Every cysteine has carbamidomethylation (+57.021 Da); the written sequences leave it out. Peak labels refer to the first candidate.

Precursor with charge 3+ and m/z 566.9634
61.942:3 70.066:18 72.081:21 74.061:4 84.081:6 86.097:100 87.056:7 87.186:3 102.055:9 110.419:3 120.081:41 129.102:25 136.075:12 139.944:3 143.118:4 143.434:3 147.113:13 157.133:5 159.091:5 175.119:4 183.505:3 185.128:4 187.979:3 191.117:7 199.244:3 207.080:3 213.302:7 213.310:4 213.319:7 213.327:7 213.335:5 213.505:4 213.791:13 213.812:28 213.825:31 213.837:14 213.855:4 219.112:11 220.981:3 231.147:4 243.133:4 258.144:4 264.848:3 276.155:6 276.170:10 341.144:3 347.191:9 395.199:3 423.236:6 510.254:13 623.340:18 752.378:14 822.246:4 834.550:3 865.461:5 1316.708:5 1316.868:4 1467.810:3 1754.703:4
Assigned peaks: y1 (147.11) | y1^2 (74.06) | y2 (276.16) | y3 (347.19) | y4 (510.25) | y5 (623.34) | y6 (752.38) | y7 (865.46) | b2 (276.17) | b3 (423.24) | y1-H2O (129.10) | y2-H2O (258.14) | internal AL-CO (157.13) | internal AL (185.13) | internal LE (243.13) | internal PEN (341.14) | imm P (70.07) | imm K-NH3 (84.08) | imm L/I (86.10) | imm N (87.06) | imm E (102.06) | imm F (120.08) | imm Y (136.08)
ID: FKFPENALELYAEK
Confidence: 99%
Runners-up: none
Modified residues: none; Precursor error: +1.1 ppm; Explained intensity: 58%; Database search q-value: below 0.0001; Protein: 40S ribosomal protein S3 (CNAG_00116, J9VD88); Neutral mass: 1697.868 Da; Residues the ladder does not order: F1-K2, P4-A7

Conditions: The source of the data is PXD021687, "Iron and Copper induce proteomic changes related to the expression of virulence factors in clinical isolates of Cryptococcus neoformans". Source species: Cryptococcus neoformans VNI. The sample: strain: clinical isolate 2807 (VNI); material: cytoplasmic protein extract of yeast cells; medium: minimal medium. enzyme=trypsin. Source instrument: Q Exactive HF.